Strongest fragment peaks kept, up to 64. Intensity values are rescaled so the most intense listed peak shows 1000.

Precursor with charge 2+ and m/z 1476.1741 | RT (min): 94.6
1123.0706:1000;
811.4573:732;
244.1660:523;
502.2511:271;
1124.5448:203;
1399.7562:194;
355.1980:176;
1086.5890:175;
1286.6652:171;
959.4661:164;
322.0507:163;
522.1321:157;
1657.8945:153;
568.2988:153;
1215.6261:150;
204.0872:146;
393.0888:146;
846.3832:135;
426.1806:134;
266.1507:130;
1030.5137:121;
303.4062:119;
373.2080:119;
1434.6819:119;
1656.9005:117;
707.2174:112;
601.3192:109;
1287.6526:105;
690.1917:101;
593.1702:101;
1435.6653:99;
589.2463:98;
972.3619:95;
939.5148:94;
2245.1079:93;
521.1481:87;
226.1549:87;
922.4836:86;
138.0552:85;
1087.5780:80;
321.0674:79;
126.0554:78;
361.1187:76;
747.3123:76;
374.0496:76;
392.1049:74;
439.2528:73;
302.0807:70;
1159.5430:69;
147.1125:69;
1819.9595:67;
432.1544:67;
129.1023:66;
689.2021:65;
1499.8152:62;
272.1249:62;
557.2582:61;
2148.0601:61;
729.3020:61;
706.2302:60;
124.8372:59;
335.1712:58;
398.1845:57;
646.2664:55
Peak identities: nothing assigned
Putative IDs: unidentified
Observed mass: 2950.334 Da

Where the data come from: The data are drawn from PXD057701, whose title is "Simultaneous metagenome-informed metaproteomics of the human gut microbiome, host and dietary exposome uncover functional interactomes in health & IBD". Species in the dataset: Homo sapiens and Mus musculus. Stool lysed in 5% SDS, S-trap tryptic digestion, Oasis HLB cleanup; nanoUPLC HSS T3 C18, 155 min gradient; Q Exactive HF-X data-dependent Top10 label-free acquisition. Protease for the digest: trypsin. The method of fragmentation was HCD.